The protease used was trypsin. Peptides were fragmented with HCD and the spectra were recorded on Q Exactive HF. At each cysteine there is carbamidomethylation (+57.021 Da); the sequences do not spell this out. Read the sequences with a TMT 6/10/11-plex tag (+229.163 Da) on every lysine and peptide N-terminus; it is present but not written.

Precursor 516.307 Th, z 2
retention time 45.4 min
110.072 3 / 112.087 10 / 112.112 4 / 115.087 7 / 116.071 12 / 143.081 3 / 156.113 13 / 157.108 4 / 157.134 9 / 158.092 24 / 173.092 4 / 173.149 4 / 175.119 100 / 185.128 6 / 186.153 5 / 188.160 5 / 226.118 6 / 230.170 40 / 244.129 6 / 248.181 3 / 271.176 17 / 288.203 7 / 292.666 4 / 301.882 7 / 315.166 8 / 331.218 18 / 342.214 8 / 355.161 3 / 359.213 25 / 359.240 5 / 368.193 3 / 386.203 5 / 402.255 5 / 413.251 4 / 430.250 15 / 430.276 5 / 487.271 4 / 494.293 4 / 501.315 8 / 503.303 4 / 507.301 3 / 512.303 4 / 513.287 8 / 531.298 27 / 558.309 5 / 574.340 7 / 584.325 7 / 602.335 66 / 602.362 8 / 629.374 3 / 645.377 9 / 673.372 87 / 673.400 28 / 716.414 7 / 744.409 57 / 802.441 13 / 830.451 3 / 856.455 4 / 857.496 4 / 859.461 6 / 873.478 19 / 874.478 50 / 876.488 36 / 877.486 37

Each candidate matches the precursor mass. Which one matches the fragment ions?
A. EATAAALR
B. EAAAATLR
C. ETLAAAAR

It's A: EATAAALR. b and y ions that find a matching peak: 14 for A, 8 for B and 4 for C.

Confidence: 99%
Peak assignments: 175.12 is y1 | 673.37 is b5 | 602.34 is b4 | 744.41 is b6 | 230.17 is cleaved tag | 673.40 is y7 | 531.30 is b3 | 359.21 is b1 | 158.09 is y1-NH3 | 331.22 is a1 | 271.18 is y2-NH3 | 430.25 is b2 | 112.09 is Imm-R-NH3 | 645.38 is a5 | 157.13 is int. AL-CO | 342.21 is y3-NH3 | 501.32 is y5 | 602.36 is y6 | 315.17 is int. ATAA | 513.29 is b3-H2O | 115.09 is int. AA-CO | 584.33 is b4-H2O | 716.41 is a6 | 574.34 is a4 | 288.20 is y2 | 244.13 is int. ATA | 185.13 is int. AL | 226.12 is int. ATA-H2O | 402.26 is a2 | 430.28 is y4 | 359.24 is y3 | 173.09 is int. AT | 503.30 is a3 | 413.25 is y4-NH3 | 857.50 is b7 | 157.11 is y1-H2O | 507.30 is precursor-H2O^2 | 143.08 is int. AA